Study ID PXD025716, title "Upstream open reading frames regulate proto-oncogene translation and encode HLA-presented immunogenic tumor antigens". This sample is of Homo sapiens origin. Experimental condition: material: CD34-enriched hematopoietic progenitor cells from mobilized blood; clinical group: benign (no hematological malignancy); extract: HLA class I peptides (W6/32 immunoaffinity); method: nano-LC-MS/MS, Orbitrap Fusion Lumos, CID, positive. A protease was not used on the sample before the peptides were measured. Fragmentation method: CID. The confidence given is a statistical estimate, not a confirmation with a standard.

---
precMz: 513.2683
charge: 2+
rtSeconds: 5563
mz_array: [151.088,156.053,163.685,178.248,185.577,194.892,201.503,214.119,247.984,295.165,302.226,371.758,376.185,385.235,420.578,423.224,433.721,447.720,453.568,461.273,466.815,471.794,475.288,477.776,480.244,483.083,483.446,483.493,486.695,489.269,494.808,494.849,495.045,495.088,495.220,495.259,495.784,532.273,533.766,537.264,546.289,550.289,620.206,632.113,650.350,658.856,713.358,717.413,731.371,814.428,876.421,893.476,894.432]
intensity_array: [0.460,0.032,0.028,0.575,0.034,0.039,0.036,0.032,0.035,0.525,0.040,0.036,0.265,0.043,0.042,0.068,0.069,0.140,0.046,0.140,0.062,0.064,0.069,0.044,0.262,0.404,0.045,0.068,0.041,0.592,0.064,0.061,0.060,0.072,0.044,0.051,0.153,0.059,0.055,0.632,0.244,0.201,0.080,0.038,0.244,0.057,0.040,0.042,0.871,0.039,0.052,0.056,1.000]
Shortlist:
#1 LFDLGGQYL - very high
Modifications: none | Chemical formula: C49H72N10O14 | Calculated mass: 1024.5229 Da | Precursor mass error: -0.9 ppm | Matched intensity: 58% | Cleavages seen: 6 of 8 | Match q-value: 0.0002 | Protein's organism: Homo sapiens | Order not shown by the fragments: L1-D3
Peaks accounted for: 894.43 = b8; 731.37 = b7; 537.26 = y5; 489.27 = b4; 295.17 = y2; 376.19 = b3; 480.24 = y4; 650.35 = y6; 546.29 = b5; 461.27 = a4; 423.22 = y3; 876.42 = b8-H2O; 713.36 = b7-H2O